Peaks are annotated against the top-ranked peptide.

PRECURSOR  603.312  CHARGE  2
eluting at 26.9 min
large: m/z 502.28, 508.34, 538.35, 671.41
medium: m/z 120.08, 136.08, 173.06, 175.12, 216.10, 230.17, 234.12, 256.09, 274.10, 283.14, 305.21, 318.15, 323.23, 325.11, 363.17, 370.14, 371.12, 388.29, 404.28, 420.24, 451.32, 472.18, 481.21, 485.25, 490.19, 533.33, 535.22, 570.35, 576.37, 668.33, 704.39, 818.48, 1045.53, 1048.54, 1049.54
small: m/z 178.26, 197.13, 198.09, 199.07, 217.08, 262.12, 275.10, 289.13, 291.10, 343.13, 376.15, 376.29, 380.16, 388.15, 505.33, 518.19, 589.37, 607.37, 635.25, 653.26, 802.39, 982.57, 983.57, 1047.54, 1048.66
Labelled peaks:
- y1 +K(tmtpro), 451.32
- y2 +G, 508.34
- y3 +Y, 671.41
- y4 +F, 818.48
- b2 +GD, 173.06
- b3 +T, 274.10
- b4 +N, 388.15
- b5 +F, 535.22
- b3-H2O, 256.09
- b4-H2O, 370.14
- b4-NH3, 371.12
- b5-NH3, 518.19
- internal TNF, 363.17
- imm F, 120.08
- imm Y, 136.08
- tag ion, 305.21
Sequences that fit:
  GDTNFYGK(tmtpro) | 0.99
Mods: a TMTpro tag on K8
Molecular formula: C48[13C]7H81N11[15N]2O17
Theoretical neutral mass: 1204.6049 Da
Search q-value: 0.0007
Source protein: Methylmalonate-semialdehyde/malonate-semialdehyde dehydrogenase [acylating], mitochondrial (Aldh6a1, Q9EQ20)
Residues: 493-500
Species: Mus musculus
Measured neutral mass: 1204.609 Da
Residues the ladder does not order: G1-D2

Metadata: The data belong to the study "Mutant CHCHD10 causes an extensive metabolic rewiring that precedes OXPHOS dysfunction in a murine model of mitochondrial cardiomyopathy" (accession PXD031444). The sample comes from Mus musculus. The digest was prepared with trypsin. Setup: Orbitrap Fusion Lumos, HCD.